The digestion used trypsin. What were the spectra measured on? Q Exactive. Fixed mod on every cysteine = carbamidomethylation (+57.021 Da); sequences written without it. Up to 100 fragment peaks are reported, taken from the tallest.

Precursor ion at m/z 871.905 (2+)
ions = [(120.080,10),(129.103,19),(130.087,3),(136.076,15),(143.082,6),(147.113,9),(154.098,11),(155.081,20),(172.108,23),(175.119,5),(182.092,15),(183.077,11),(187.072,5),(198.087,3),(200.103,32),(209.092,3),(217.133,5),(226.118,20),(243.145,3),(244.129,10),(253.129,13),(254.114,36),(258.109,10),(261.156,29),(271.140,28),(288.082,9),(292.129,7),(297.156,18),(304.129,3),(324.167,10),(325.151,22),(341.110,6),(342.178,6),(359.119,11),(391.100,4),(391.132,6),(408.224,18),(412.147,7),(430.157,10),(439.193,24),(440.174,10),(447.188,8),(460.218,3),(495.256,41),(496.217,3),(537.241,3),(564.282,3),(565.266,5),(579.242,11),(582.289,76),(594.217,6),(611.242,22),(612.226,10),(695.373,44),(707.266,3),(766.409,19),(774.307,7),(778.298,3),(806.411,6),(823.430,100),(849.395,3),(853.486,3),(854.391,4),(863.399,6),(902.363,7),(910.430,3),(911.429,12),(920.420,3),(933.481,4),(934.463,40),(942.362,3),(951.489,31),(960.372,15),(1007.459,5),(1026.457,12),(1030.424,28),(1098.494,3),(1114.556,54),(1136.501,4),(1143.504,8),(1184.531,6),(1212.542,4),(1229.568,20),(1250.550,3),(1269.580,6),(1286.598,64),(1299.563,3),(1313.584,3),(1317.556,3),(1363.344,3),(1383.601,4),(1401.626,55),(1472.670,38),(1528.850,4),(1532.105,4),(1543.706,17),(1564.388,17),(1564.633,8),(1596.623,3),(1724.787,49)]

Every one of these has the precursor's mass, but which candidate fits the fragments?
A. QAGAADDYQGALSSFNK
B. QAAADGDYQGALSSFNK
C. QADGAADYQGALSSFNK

B: QAAADGDYQGALSSFNK. Ion matches (b and y): 13 for A, 17 for B and 13 for C.

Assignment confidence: 99%
Matched peaks:
- 120.080: immonium F
- 129.103: y(1)-H2O
- 130.087: y(1)-NH3
- 136.076: immonium Y
- 143.082: int AA
- 147.113: y(1)
- 172.108: a(2)
- 182.092: b(2)-H2O
- 183.077: b(2)-NH3
- 187.072: int AD
- 200.103: b(2)
- 243.145: a(3)
- 244.129: y(2)-NH3
- 253.129: b(3)-H2O
- 254.114: b(3)-NH3
- 258.109: int AAD
- 261.156: y(2)
- 271.140: b(3)
- 288.082: int DGD
- 292.129: int YQ
- 324.167: b(4)-H2O
- 325.151: b(4)-NH3
- 342.178: b(4)
- 359.119: int ADGD
- 408.224: y(3)
- 439.193: b(5)-H2O
- 440.174: b(5)-NH3
- 495.256: y(4)
- 496.217: b(6)-H2O
- 564.282: y(5)-H2O
- 565.266: y(5)-NH3
- 582.289: y(5)
- 611.242: b(7)-H2O
- 612.226: b(7)-NH3
- 695.373: y(6)
- 766.409: y(7)
- 774.307: b(8)-H2O
- 806.411: y(8)-NH3
- 823.430: y(8)
- 902.363: b(9)-H2O
- 933.481: y(9)-H2O
- 934.463: y(9)-NH3
- 951.489: y(9)
- 960.372: b(10)-NH3
- 1030.424: b(11)-H2O
- 1114.556: y(10)
- 1143.504: b(12)-H2O
- 1212.542: y(11)-NH3
- 1269.580: y(12)-NH3
- 1286.598: y(12)
- 1401.626: y(13)
- 1472.670: y(14)
- 1543.706: y(15)